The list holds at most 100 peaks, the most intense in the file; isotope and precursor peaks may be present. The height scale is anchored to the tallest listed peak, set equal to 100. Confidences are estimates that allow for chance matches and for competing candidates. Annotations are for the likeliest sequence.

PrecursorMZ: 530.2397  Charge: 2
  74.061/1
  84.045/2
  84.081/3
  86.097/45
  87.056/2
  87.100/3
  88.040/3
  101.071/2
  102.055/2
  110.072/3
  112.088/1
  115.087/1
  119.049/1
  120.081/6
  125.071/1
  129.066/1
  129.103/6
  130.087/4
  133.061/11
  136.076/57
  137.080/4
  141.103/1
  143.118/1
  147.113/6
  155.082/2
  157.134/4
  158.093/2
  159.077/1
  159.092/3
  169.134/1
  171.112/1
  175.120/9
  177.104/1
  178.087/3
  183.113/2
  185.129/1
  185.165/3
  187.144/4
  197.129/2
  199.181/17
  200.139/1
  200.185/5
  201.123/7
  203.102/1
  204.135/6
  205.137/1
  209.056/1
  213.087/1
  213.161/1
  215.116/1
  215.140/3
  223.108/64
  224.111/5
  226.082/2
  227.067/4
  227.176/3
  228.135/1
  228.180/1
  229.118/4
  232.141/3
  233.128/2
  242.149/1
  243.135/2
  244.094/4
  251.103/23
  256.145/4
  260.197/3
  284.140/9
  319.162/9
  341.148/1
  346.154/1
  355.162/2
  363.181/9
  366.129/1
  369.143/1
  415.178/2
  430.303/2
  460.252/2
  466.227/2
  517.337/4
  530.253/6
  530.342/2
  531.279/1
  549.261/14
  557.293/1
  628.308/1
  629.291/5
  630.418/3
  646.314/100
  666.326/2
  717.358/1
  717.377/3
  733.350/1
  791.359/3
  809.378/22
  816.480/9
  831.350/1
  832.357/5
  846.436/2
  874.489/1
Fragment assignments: 175.120 y1 +R, 232.141 y2 +G, 363.181 y3 +M, 549.261 y4 +W, 646.314 y5 +P, 809.378 y6 +Y, 251.103 b2 +SY, 158.093 y1-NH3, 215.116 y2-NH3, 346.154 y3-NH3, 629.291 y5-NH3, 223.108 a2, 256.145 internal PW-CO, 284.140 internal PW, 415.178 internal PWM, 112.088 R-NH3 immonium, 136.076 Y immonium, 159.092 W immonium, 137.080 Y immonium iso1, 224.111 a2 iso1
ID: SYYPWMGR (confident)
Formula: C50H66N12O12S | Monoisotopic mass: 1058.4644 Da | Share of listed intensity explained: 56% | Backbone bonds with an ion: 6 of 7 | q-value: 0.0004 | Source protein: Tryptophan synthase (SMACR_08139, A0A8S8ZDN7) | Position in protein: 352-359 | Residues the ladder does not order: S1-Y2

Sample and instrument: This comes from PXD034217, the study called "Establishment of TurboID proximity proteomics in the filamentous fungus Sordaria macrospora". Organism: Sordaria macrospora. Protein digestion was performed with trypsin. Data were collected on Q Exactive HF. Fragment peaks have been charge-reduced to 1+ wherever their charge could be determined.